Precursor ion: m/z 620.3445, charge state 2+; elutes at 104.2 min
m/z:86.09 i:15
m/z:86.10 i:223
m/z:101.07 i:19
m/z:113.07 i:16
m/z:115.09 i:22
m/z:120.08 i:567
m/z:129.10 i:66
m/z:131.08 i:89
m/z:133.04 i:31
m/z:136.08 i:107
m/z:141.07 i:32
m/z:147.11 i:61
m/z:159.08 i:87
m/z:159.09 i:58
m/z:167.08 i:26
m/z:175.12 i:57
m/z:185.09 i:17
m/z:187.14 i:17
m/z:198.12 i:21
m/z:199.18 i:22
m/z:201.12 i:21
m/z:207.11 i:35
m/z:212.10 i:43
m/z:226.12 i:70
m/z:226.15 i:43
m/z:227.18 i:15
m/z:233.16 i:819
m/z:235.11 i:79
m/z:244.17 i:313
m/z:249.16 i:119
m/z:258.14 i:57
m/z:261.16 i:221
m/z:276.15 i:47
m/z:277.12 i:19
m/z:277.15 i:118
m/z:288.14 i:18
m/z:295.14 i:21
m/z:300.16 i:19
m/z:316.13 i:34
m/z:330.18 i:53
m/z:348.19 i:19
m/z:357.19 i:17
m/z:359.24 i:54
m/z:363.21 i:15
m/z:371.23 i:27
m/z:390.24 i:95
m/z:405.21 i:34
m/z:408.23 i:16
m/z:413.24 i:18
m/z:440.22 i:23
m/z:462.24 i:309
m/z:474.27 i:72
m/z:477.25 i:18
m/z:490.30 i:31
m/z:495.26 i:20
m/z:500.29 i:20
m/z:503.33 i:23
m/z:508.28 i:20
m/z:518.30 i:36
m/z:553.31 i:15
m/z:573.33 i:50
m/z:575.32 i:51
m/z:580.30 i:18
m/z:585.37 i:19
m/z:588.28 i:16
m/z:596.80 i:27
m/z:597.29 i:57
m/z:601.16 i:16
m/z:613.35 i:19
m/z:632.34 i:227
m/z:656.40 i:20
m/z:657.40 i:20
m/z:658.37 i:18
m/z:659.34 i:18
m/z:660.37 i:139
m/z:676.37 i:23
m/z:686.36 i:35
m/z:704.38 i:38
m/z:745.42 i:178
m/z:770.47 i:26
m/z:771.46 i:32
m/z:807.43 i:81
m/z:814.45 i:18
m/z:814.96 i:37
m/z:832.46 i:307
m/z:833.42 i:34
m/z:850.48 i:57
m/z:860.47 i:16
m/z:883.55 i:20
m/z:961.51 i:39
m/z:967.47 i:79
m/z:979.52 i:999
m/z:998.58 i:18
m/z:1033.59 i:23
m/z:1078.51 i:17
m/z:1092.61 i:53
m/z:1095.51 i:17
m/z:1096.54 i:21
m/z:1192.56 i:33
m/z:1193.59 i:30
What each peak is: 147.11 (y1 +K); 276.15 (y2 +E); 462.24 (y3 +W); 575.32 (y4 +I); 632.34 (y5 +G); 745.42 (y6 +L); 832.46 (y7 +S); 979.52 (y8 +F); 1092.61 (y9 +I); 261.16 (b2 +FI); 408.23 (b3 +F); 495.26 (b4 +S); 129.10 (y1-H2O); 258.14 (y2-H2O); 814.45 (y7-H2O); 961.51 (y8-H2O); 477.25 (b4-H2O); 233.16 (a2); 201.12 (internal SL); 207.11 (internal FS-CO); 235.11 (internal FS); 288.14 (internal WE-CO); 316.13 (internal WE); 330.18 (internal IFS-H2O); 348.19 (internal IFS); 357.19 (internal GIW); 371.23 (internal SLGI); 405.21 (internal FSLG); 86.10 (L/I immonium); 120.08 (F immonium); 159.09 (W immonium)
Suggested sequence: FIFSLGIWEK, almost certain
Mods: none; Elemental formula: C63H90N12O14; Monoisotopic mass: 1238.6699 Da; Mass error: +3.6 ppm; Intensity explained: 62%; Backbone bonds with an ion: 9 of 9; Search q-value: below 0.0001; Measured neutral mass: 1238.674 Da
Another precursor seems to contribute: LYLLYPQC(+57.02)FSVDLAR/3 at m/z 619.99, with 175.12 (y1); 277.15 (b2); 359.24 (y3); 390.24 (b3); 474.27 (y4); 503.33 (b4); 573.33 (y5); 660.37 (y6); 807.43 (y7); 967.47 (y8)

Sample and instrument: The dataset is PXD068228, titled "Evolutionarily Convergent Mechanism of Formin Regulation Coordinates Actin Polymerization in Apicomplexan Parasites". The sample is from Toxoplasma gondii ME49. Proteins were subjected to digestion with trypsin. Measurements were performed with Orbitrap Eclipse as the instrument.